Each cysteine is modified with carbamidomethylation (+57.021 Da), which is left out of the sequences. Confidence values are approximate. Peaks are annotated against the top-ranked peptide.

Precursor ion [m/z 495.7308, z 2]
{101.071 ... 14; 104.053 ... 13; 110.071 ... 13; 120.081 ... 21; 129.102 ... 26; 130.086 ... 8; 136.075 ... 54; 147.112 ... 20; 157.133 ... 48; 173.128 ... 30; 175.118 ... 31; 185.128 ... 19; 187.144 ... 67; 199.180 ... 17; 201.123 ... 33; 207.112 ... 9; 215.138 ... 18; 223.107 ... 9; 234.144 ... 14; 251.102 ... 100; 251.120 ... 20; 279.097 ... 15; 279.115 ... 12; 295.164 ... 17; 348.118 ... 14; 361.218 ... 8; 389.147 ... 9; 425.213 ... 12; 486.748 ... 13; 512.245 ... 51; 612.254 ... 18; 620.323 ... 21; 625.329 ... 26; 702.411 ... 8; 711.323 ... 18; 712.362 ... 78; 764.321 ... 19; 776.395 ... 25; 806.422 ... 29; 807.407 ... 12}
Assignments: 175.12 -> y1 +R, 425.21 -> y3 +YS, 512.25 -> y4 +S, 625.33 -> y5 +L, 712.36 -> y6 +S, 279.10 -> b2 +DY, 348.12 -> b3-H2O, 251.10 -> a2, 136.08 -> imm. Y
Interpretation: DYSLSYSR
ID confidence: 99%
Modifications: none
Chemical formula: C43H63N11O16
Monoisotopic mass: 989.4454 Da
Share of listed intensity explained: 38%
Bonds covered: 5 of 7
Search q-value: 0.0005
From protein: Uncharacterized protein LOC116298543 (LOC116298543, A0A6P8ICS9)
Location: 1229-1236
Measured neutral mass: 989.447 Da

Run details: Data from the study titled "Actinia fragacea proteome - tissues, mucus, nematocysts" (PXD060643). Sample: Actinia fragacea. Sample details: material: nematocysts; extract: SDT buffer protein extract, trypsin digest. The digesting enzyme was trypsin. Data acquired on Q Exactive HF.